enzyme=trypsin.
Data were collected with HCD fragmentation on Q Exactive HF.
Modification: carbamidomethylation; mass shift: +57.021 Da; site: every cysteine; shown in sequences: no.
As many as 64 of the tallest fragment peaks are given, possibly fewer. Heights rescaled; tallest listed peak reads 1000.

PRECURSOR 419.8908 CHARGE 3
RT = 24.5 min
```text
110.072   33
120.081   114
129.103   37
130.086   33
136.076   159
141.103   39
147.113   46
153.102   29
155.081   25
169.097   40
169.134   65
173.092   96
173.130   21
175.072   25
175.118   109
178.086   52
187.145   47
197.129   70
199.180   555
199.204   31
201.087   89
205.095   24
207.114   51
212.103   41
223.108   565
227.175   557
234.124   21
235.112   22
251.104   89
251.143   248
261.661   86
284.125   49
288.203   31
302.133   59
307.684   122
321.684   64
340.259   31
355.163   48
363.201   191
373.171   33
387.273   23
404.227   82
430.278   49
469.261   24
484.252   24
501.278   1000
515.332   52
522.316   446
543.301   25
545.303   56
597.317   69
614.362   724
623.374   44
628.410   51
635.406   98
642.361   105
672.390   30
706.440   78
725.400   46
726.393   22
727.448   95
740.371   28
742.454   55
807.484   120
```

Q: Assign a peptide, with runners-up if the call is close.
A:
  SYAETALPHLR | 99%

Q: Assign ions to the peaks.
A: y1 = 175.118; y2 = 288.203; y4 = 522.316; y4^2+ = 261.661; y5 = 635.406; y6 = 706.440; y7 = 807.484; b2 = 251.104; a2 = 223.108; int AET-18 = 284.125; int AET = 302.133; int AETA = 373.171; H immonium = 110.072; Y immonium = 136.076

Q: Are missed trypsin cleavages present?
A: No missed sites.

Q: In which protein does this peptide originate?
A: Selenocysteine-specific elongation factor (eefsec, A0A8D2ZHL9), residues 449 to 459; it is shared, with other genes numbering 1.

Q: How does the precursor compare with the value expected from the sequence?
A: m/z (calc) = 419.8911; error = -0.6 ppm.